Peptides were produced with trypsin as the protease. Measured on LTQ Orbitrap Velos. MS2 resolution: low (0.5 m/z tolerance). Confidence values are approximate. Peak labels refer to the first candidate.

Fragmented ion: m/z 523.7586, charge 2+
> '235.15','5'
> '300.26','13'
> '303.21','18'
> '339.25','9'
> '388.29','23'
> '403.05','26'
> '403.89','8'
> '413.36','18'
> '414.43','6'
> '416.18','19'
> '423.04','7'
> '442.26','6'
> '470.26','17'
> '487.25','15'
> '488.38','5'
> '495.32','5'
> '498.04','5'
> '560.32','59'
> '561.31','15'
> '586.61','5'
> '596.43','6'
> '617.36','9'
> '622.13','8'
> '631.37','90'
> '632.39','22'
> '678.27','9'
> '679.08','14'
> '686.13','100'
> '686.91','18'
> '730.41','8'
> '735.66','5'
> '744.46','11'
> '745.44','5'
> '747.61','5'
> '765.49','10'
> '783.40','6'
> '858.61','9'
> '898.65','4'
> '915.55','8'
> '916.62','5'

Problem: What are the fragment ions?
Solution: 300.26 -> y3; 413.36 -> y4; 560.32 -> y5; 631.37 -> y6; 744.46 -> y7; 858.61 -> y8; 915.55 -> y9; 303.21 -> b3; 416.18 -> b4; 487.25 -> b5; 747.61 -> b7; 898.65 -> y9-NH3; 470.26 -> b5-NH3; 617.36 -> b6-NH3; 730.41 -> b7-NH3; 388.29 -> a4; 414.43 -> y4 13C; 488.38 -> b5 13C; 561.31 -> y5 13C; 632.39 -> y6 13C; 745.44 -> y7 13C; 916.62 -> y9 13C

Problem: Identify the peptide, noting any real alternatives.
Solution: MGNLAFLGSH
Confidence in the match: 99%

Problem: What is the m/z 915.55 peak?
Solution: m/z 915.55 is due to y9, that is, the last 9 residues (GNLAFLGSH), charge 1+.

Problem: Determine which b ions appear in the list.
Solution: b3, b4, b5 and b7.

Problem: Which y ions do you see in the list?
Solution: y3, y4, y5, y6, y7, y8 and y9.

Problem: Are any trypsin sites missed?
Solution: No missed sites.